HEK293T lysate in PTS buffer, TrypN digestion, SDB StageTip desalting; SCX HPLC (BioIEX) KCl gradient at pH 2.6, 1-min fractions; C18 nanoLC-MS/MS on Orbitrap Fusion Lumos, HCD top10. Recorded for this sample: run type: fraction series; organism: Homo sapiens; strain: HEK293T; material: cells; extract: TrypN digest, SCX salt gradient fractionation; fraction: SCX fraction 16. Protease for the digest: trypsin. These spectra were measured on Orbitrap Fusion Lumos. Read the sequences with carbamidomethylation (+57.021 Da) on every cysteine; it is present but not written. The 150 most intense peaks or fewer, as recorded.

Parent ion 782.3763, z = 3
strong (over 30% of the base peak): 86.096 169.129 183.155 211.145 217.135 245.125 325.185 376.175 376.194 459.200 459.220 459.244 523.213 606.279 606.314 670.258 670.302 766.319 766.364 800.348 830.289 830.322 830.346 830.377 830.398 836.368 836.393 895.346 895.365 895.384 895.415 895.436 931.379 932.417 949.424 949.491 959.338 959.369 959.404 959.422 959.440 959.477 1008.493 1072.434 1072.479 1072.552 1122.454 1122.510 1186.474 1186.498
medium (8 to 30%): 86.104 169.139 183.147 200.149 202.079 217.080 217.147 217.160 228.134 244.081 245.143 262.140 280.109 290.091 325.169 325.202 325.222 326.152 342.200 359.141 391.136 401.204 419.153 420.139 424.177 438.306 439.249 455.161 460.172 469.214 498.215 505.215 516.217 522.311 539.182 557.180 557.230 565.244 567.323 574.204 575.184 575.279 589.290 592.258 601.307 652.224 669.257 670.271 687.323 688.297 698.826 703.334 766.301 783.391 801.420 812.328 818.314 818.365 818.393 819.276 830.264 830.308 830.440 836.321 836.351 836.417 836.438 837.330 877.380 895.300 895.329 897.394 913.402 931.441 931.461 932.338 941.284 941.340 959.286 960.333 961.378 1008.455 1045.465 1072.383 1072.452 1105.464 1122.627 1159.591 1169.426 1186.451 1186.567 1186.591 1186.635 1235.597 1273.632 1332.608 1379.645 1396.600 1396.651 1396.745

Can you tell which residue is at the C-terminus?
Lysine, written K.

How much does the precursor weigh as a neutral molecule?
The m/z less the proton mass (1.00728), all multiplied by 3, is 2344.107 Da.

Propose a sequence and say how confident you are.
1) LMSSNSTDLPLNIECFM[Oxidation]NDK (secure)

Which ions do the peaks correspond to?
- 325.185: PLN internal
- 949.424: b9
- 86.096: imm L/I
- 217.135: a2
- 959.369: y7
- 1186.498: y9
- 830.322: y6
- 670.302: y5
- 766.319: y6-CH4SO
- 895.365: y7-CH4SO
- 245.125: b2
- 932.417: b9-NH3
- 459.220: y4-CH4SO
- 1072.434: y8
- 523.213: y4
- 376.175: y3
- 836.351: b8
- 818.365: b8-H2O
- 1396.600: y11
- 1159.591: b11
- 262.140: y2
- 931.441: b9-H2O
- 1379.645: y11-NH3
- 567.323: PLNIE internal
- 941.340: y7-H2O
- 516.217: b5-NH3
- 703.334: b7-H2O
- 1273.632: b12
- 1169.426: y9-NH3
- 1008.455: y8-CH4SO
- 505.215: y4-H2O
- 698.826: y11(2+)
- 812.328: y6-H2O